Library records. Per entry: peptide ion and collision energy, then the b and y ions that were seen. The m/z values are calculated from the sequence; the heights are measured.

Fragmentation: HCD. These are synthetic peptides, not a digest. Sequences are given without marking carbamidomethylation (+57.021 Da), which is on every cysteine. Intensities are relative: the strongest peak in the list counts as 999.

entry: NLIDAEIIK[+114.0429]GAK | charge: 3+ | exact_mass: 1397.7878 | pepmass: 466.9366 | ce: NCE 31
  Peak m/z     I(rel) Annotation
================================
    138.09         20       y3^2
    147.11        290         y1
    218.15         50         y2
    228.13        400         b2
    259.16         20       y4^2
    275.17        529         y3
    315.70        120       y5^2
    341.22        180         b3
    436.76         30       y7^2
    456.25         50         b4
    472.28         70       y8^2
    517.31        999         y4
    527.28         90         b5
    529.80        140       y9^2
    586.34        120      y10^2
    630.39        959         y5
    642.88         60      y11^2
    656.33        150         b6
    743.48        460         y6
    769.41         50         b7
    872.52        240         y7
    943.56        250         y8
   1058.58        250         y9

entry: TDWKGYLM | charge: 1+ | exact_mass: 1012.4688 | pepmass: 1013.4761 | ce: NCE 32
  Peak m/z     I(rel) Annotation
================================
    217.08        200         b2
    403.16        739         b3
    531.26        190         b4
    588.28        999         b5
    611.32        839         y5
    751.34        909         b6
    797.40        509         y6
    864.43        559         b7

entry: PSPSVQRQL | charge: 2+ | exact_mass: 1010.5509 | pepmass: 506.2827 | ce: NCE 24
  Peak m/z     I(rel) Annotation
================================
    185.09        235         b2
    414.24        999       y7^2
    416.26         15         y3
    440.74         44       b8^2
    457.76        118       y8^2
    544.32         44         y4
    643.39         29         y5
    730.42         44         y6
    827.47        426         y7
    914.51         59         y8

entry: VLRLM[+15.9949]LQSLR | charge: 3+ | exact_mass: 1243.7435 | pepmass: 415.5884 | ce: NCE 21
  Peak m/z     I(rel) Annotation
================================
    175.12         30         y1
    213.16         70         b2
    252.15         30       y4^2
    288.20         30         y2
    308.69         30       y5^2
    315.19        210       b5^2
    369.26         30         b3
    371.74         90       b6^2
    375.24        410         y3
    435.77        100       b7^2
    438.75         30       y7^2
    479.28         10       b8^2
    482.34         30         b4
    503.29        280         y4
    516.80        709       y8^2
    573.34        999       y9^2
    616.38        150         y5
    629.38        170         b5
    742.46         80         b6
    763.41         10         y6

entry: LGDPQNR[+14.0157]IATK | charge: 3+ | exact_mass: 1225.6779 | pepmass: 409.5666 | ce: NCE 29
  Peak m/z     I(rel) Annotation
================================
    147.11         70         y1
    171.11         60         b2
    248.16         80         y2
    286.14         40         b3
    319.20         40         y3
    422.75         30       y7^2
    471.28        999       y8^2
    528.79         70       y9^2
    557.30        290      y10^2
    602.40         10         y5
    716.44         70         y6
    844.50         60         y7
    941.55         40         y8

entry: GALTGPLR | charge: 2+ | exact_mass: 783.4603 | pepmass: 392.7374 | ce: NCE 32
  Peak m/z     I(rel) Annotation
================================
    129.07         80         b2
    175.12        130         y1
    242.15         70         b3
    288.20         10         y2
    343.20         30         b4
    385.26        130         y3
    442.28        639         y4
    543.32        999         y5
    656.41        190         y6

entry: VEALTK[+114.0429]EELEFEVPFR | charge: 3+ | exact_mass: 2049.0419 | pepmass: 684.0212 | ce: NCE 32
  Peak m/z     I(rel) Annotation
================================
    175.12        240         y1
    210.12         40       y3^2
    229.12        679         b2
    300.16        380         b3
    322.19         40         y2
    413.24         70         b4
    419.24        999         y3
    518.31        500         y4
    647.35        420         y5
    768.89         90      y11^2
    794.42        699         y6
    819.41        120      y12^2
    911.47         50      y14^2
    923.46        480         y7
   1014.51        100         b8
   1036.55        220         y8
   1165.59        200         y9
   1294.63        230        y10
   1536.77         50        y11

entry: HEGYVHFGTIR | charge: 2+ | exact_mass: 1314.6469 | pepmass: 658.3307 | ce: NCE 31
  Peak m/z     I(rel) Annotation
================================
    175.12        131         y1
    267.11        579         b2
    324.13         53         b3
    446.27        105         y4
    487.19        131         b4
    525.28         26       y9^2
    586.26        131         b5
    589.80        184      y10^2
    593.34        158         y5
    723.32         53         b6
    730.40        342         y6
    829.47        210         y7
    992.53         79         y8
   1049.55        999         y9
   1178.60        421        y10

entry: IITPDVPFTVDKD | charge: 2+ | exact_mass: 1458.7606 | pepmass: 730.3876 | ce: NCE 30
  Peak m/z     I(rel) Annotation
================================
    134.04         20         y1
    227.18        999         b2
    262.14        120         y2
    328.22        360         b3
    377.17        130         y3
    411.21         70       y7^2
    460.74         20       y8^2
    476.24         70         y4
    566.78        470      y10^2
    577.28        120         y5
    617.30        480      y11^2
    724.35         30         y6
    821.40        959         y7
    920.47        240         y8
   1035.50        150         y9
   1132.55        919        y10
   1233.60        529        y11
   1346.68         30        y12

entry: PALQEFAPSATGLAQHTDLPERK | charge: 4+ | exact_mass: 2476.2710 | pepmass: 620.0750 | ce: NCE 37
  Peak m/z     I(rel) Annotation
================================
    147.11        120         y1
    169.10        250         b2
    282.18        240         b3
    303.21        140         y2
    410.24        440         b4
    489.26        130      y13^3
    498.27        200       y8^2
    529.31        480         y4
    539.28        999         b5
    562.30         80       y9^2
    574.30        150      y16^3
    597.81        210      y10^2
    642.39        699         y5
    654.36        130      y11^2
    682.87        450      y12^2
    686.35        460         b6
    733.39        390      y13^2
    757.39        569         b7
    768.91        260      y14^2
    812.43        480      y15^2
    858.47        480         y7
    860.95        400      y16^2
    896.47         40      y17^2
    941.47         60         b9
    995.53        490         y8
   1123.59        170         y9
   1194.62        260        y10
   1307.71         30        y11
   1364.73         60        y12
   1465.78         50        y13

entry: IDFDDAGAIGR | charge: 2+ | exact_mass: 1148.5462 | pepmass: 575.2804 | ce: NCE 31
  Peak m/z     I(rel) Annotation
================================
    175.12        240         y1
    229.12        779         b2
    232.14        260         y2
    330.18         40       y7^2
    345.22        180         y3
    376.19         60         b3
    416.26        140         y4
    461.22        100       y9^2
    473.28        749         y5
    491.21         80         b4
    544.32        659         y6
    606.24         30         b5
    659.35        769         y7
    677.28         10         b6
    774.37        779         y8
    805.34         30         b8
    921.44        949         y9
   1036.47        999        y10

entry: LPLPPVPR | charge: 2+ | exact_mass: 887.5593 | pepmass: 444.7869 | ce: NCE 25
  Peak m/z     I(rel) Annotation
================================
    211.14        490         b2
    272.17         10         y2
    283.18        919       y5^2
    324.23        210         b3
    339.72         70       y6^2
    388.24        290       y7^2
    421.28         20         b4
    468.29        180         y4
    565.35        999         y5
    678.43        250         y6
    775.48         70         y7

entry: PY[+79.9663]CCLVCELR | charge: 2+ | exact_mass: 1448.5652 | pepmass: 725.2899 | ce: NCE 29
  Peak m/z     I(rel) Annotation
================================
    175.12        350         y1
    288.20        280         y2
    341.09        539         b2
    417.25         60         y3
    501.12        220         b3
    577.28        579         y4
    661.15        220         b4
    676.34        410         y5
    774.24        190         b5
    789.43        210         y6
    873.30        200         b6
    949.46        300         y7
   1109.49        999         y8
   1352.52        350         y9

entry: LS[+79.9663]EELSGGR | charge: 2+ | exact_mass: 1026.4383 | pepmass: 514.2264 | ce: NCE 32
  Peak m/z     I(rel) Annotation
================================
    175.12         70         y1
    232.14         30         y2
    281.09         80         b2
    289.16        290         y3
    376.19        999         y4
    410.13         10         b3
    489.28        849         y5
    539.17         20         b4
    618.32        659         y6
    747.36        380         y7
    914.36        120         y8